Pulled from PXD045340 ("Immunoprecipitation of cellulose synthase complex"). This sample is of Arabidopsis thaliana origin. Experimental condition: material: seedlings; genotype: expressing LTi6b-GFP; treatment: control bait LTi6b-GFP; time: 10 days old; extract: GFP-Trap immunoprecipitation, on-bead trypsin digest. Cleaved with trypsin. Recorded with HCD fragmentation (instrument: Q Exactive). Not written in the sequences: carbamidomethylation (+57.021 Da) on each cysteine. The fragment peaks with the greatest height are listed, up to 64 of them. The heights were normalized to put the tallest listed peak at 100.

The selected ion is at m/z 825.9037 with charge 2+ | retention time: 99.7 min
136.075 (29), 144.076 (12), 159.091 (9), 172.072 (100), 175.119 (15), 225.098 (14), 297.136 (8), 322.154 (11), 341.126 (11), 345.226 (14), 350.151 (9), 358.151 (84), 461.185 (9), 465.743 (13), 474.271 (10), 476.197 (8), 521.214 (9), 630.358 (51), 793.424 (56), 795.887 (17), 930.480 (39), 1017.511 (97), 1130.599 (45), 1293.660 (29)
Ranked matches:
1) (+43.01)-QWYLSHYGVELGR (85%)
Modified residues: carbamylation on the N-terminus
Elemental formula: C76H107N21O21
Bonds covered: 10 of 12
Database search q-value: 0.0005
Protein match: Small ribosomal subunit protein eS8z (RPS8A, Q93VG5)
Observed mass: 1649.793 Da
Annotated peaks: 175.119 y1+, 345.226 y3+, 474.271 y4+, 630.358 y6+, 793.424 y7+, 930.480 y8+, 465.743 y8++, 1017.511 y9+, 1130.599 y10+, 1293.660 y11+, 172.072 b1+, 358.151 b2+, 521.214 b3+, 341.126 b2-NH3+, 144.076 a1+, 225.098 SH internal, 322.154 WY-CO internal, 350.151 WY internal, 136.075 Imm-Y, 159.091 Imm-W